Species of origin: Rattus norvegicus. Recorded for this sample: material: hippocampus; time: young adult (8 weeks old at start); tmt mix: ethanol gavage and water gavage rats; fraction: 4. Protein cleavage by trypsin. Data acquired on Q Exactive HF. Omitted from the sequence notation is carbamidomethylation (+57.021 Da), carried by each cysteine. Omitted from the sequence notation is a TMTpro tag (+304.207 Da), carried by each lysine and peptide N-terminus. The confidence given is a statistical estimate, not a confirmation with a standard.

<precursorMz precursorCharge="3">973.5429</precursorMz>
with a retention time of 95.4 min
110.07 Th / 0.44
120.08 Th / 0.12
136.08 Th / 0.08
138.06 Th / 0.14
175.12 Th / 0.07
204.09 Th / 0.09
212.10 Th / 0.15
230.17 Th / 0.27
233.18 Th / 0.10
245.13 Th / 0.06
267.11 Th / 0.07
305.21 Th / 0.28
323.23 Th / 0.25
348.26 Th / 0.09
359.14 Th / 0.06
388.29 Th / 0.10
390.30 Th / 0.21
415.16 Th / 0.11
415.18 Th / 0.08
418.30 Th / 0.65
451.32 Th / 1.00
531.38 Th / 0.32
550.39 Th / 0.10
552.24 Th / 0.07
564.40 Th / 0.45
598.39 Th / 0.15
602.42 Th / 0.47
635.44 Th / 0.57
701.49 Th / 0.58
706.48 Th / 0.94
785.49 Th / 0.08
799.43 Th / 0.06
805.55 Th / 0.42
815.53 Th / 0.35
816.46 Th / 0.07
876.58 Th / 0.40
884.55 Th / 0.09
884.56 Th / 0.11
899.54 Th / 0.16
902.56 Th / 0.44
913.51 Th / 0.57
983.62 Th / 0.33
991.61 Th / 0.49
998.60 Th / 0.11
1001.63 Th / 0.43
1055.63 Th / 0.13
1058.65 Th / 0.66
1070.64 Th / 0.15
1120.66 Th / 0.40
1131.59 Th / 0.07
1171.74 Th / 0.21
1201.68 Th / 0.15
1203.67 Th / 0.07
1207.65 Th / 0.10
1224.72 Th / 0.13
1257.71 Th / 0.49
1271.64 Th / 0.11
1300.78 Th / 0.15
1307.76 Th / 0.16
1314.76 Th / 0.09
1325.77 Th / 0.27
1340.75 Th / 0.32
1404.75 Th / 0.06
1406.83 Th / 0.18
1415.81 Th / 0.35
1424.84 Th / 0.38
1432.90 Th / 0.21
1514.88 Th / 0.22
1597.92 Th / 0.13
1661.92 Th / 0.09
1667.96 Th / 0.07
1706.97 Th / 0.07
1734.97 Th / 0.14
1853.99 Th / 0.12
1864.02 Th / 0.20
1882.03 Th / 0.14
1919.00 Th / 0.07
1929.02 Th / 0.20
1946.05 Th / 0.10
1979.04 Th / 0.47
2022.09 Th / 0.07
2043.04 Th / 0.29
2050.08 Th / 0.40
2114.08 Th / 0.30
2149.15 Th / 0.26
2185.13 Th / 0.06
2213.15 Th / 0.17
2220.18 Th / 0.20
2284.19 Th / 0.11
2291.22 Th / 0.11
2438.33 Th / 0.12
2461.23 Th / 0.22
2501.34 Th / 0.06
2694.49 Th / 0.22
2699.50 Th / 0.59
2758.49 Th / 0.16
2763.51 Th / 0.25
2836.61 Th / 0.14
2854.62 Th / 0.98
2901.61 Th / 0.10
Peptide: ILAVNSVGLEDVM[Oxidation]HEDAVAALK
Conf.: confident
Mods: oxidation on M13
Chemical formula: C116[13C]14H218N28[15N]4O40S
Explained intensity: 63%
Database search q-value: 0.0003
From protein: Disks large homolog 4 (Dlg4, P31016)
Location: 212-233
Organism: Rattus norvegicus
Precursor neutral mass: 2917.607 Da
Peak identities:
451.32,y1
564.40,y2
635.44,y3
706.48,y4
805.55,y5
876.58,y6
991.61,y7
1120.66,y8
1257.71,y9
1404.75,y10
2501.34,y21
418.30,b1
531.38,b2
602.42,b3
701.49,b4
815.53,b5
902.56,b6
1001.63,b7
1058.65,b8
1171.74,b9
1300.78,b10
1415.81,b11
1514.88,b12
1661.92,b13
2043.04,b16
2114.08,b17
2213.15,b18
2284.19,b19
1340.75,y10-CH4SO
1853.99,y15-CH4SO
884.55,b6-H2O
983.62,b7-H2O
1597.92,b13-CH4SO
1734.97,b14-CH4SO
1864.02,b15-CH4SO
1979.04,b16-CH4SO
2050.08,b17-CH4SO
2149.15,b18-CH4SO
2220.18,b19-CH4SO
2291.22,b20-CH4SO
390.30,a1
267.11,internal-HE
415.18,internal-GLED
110.07,imm H
305.21,cleaved tag